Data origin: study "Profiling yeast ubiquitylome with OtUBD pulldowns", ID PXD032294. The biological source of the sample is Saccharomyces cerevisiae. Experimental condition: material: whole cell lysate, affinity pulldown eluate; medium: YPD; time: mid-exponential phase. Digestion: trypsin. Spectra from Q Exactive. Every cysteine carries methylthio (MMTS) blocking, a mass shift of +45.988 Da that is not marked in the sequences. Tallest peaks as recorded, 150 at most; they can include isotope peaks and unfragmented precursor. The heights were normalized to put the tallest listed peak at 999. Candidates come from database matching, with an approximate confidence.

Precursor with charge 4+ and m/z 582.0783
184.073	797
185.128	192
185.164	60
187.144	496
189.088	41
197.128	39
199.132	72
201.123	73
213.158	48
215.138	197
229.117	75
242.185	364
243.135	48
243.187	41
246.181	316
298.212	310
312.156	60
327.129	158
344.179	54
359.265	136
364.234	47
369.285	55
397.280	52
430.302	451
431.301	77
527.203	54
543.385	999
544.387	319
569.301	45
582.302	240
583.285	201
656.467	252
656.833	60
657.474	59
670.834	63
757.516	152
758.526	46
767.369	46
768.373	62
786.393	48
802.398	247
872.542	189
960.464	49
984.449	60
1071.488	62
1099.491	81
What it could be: {"LKPNDAESEKEVIDTILALVK": "99%"}
Mods: none
Calculated monoisotopic mass: 2324.2839 Da
Precursor error: +0.1 ppm
Share of listed intensity explained: 68%
Cleavages seen: 9 of 20
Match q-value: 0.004
Measured neutral mass: 2324.284 Da
Termini: one end was not made by the enzyme
Stretches of unproven order: L1-K2, P3-V12, V20-K21
Identified fragments: int. LA = 185.128, int. VI-CO = 185.164, int. TI-CO = 187.144, int. TI-H2O = 197.128, int. EV-CO = 201.123, int. VI = 213.158, int. TI = 215.138, int. EV = 229.117, b2 = 242.185, b2 isotope = 243.187, y2 = 246.181, int. ILA = 298.212, int. PND = 327.129, y3 = 359.265, int. LALV = 397.280, y4 = 430.302, y4 isotope = 431.301, y5 = 543.385, y5 isotope = 544.387, y6 = 656.467, y6 isotope = 657.474, b12++ = 670.834, y7 = 757.516, y7 isotope = 758.526, y8 = 872.542